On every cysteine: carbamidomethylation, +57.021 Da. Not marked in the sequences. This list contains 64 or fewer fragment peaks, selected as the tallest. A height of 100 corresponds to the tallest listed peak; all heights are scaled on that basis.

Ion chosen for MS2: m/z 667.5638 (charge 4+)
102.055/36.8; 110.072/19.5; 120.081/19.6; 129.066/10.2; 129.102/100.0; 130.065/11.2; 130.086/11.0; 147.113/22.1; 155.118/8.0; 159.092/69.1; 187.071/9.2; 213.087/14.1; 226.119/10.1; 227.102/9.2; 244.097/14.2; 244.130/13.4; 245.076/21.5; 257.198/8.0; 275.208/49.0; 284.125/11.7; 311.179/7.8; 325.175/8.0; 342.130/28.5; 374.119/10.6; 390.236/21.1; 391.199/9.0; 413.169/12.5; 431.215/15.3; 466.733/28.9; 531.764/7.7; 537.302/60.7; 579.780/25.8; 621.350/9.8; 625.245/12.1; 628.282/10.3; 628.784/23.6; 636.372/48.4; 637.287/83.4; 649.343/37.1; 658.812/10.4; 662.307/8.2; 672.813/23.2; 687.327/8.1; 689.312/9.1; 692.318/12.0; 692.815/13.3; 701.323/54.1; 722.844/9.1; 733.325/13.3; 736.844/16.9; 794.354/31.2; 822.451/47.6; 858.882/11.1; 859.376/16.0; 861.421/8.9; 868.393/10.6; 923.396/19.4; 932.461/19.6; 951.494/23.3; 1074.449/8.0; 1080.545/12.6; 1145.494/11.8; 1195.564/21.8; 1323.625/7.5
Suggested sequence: KASAGPHPDAPEDAGADEEWVFDKK - 99%
Modified residues: none
Theoretical neutral mass: 2666.2249 Da
Error: +0.5 ppm
Cleavages seen: 15 of 24
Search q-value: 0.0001
From protein: Myosin-binding protein C, cardiac-type (Mybpc3, O70468)
Organism: Mus musculus
Order taken from the database: K1-H7, P8-D9, P11-E12, D13-A14
Peak assignments: {"102.055": "Imm-E", "110.072": "Imm-H", "120.081": "Imm-F", "129.066": "int(AG)", "129.102": "y1-H2O", "130.086": "y1-NH3", "147.113": "y1", "159.092": "Imm-W", "187.071": "int(DA)", "213.087": "int(PD)", "226.119": "int(AGP)", "227.102": "int(PE)", "244.130": "int(DK)", "245.076": "int(ED)", "257.198": "y2-H2O", "275.208": "y2", "284.125": "int(PDA)", "325.175": "b7++", "342.130": "int(PED)", "374.119": "int(DEE)", "390.236": "y3", "391.199": "int(FDK)", "413.169": "int(DAPE)", "431.215": "b9++", "466.733": "b10++", "531.764": "y8-H2O++", "537.302": "y4", "579.780": "b12++", "621.350": "a7", "625.245": "int(PDAPED)", "628.282": "b13-H2O++", "628.784": "b13-NH3++", "636.372": "y5", "649.343": "b7", "662.307": "y11++", "672.813": "b14++", "692.318": "b15-H2O++", "692.815": "b15-NH3++", "701.323": "b15++", "736.844": "b16++", "794.354": "b17++", "822.451": "y6", "858.882": "b18++", "859.376": "b18++ M+1", "861.421": "b9", "868.393": "y15++", "923.396": "b19++", "932.461": "b10", "951.494": "y7", "1080.545": "y8", "1195.564": "y9", "1323.625": "y11"}

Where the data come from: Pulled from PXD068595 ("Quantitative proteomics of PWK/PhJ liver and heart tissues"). Taxon: Mus musculus. Study of the PWK/PhJ mouse as a model of diet-induced steatohepatitis with cardiac dysfunction. Male and female mice housed at thermoneutral or room temperature were fed chow or Western diet, and liver and heart tissues were profiled by label-free proteomics. Cleavage enzyme: trypsin. These are HCD spectra acquired on Orbitrap Exploris 480.